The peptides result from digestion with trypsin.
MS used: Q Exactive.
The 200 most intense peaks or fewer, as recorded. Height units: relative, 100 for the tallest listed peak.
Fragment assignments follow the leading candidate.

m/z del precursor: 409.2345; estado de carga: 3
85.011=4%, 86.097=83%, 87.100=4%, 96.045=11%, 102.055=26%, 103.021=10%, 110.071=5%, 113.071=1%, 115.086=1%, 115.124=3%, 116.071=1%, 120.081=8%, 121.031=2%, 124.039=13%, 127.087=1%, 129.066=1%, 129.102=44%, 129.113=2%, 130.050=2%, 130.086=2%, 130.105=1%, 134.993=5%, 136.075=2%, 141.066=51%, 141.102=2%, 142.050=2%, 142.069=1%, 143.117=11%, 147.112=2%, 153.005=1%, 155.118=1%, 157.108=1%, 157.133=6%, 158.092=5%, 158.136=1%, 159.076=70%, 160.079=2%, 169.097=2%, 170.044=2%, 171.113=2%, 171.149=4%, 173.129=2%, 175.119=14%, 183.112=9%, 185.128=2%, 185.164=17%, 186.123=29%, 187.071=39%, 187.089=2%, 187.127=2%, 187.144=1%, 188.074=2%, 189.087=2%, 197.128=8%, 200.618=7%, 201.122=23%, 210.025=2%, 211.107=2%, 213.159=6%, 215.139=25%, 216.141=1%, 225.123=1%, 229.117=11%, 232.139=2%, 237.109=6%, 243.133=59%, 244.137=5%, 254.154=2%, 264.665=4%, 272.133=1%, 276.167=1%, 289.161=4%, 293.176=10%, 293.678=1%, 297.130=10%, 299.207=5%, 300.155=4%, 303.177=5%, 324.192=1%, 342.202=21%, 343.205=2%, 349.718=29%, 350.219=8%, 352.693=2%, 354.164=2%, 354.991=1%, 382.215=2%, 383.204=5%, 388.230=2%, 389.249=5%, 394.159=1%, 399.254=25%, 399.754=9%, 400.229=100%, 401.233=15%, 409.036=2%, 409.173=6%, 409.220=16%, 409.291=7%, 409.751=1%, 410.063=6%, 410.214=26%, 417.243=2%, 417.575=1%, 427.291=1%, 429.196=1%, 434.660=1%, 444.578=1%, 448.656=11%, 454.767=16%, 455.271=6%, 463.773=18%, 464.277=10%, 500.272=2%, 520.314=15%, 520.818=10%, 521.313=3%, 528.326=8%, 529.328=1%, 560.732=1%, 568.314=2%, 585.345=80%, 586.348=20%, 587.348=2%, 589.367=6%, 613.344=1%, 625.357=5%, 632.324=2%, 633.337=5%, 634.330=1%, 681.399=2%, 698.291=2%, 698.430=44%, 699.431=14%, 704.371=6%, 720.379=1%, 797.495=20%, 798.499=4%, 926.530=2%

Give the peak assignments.
y4 (400.229); imm(L/I) (86.097); y6 (585.345); a2 (159.076); internal EL (243.133); y7 (698.430); b2 (187.071); internal GK (186.123); y7^2 (349.718); imm(E) (102.055); y8^2 (399.254); internal EL-28 (215.139); internal EV-28 (201.122); internal LEV (342.202); y6 isotope (586.348); y8 (797.495); y9^2 (463.773); internal VL-28 (185.164); y9-18^2 (454.767); y10^2 (520.314); y4 isotope (401.233); y1 (175.119); y7 isotope (699.431); internal LG-28 (143.117); internal EV (229.117); y9^2 isotope (464.277); y6^2 (293.176); y10^2 isotope (520.818); y8^2 isotope (399.754); y5 (528.326); y7^2 isotope (350.219); y4^2 (200.618); y9-18^2 isotope (455.271); internal VL (213.159); y1-17 (158.092); y3 (303.177); y4-17 (383.204); internal EL isotope (244.137); internal LGK (299.207); b3 (300.155); y5^2 (264.665); y8 isotope (798.499); imm(L/I) isotope (87.100); internal EV-18 (211.107); a2 isotope (160.079); internal PA-28 (141.102); internal PA (169.097); y6-17 (568.314); y2 (232.139); internal LEV isotope (343.205); y7-17 (681.399); y9 (926.530); internal LG (171.113); y6 2nd isotope (587.348); imm(R) (129.113); y4-18 (382.215); internal GK isotope (187.127); y5 isotope (529.328); internal EL-18 (225.123); b4 (429.196); y6^2 isotope (293.678); precursor^2 (613.344); internal EL-28 isotope (216.141); internal LEV-18 (324.192); internal AG (129.066); y1-18 (157.108)

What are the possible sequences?
GELEVLGKPAGR
Confidence: confident, 99%

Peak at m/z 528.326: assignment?
You are looking at y5 at m/z 528.326, which corresponds to the last 5 residues (KPAGR), charge 1+.

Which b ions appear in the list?
b2, b3 and b4.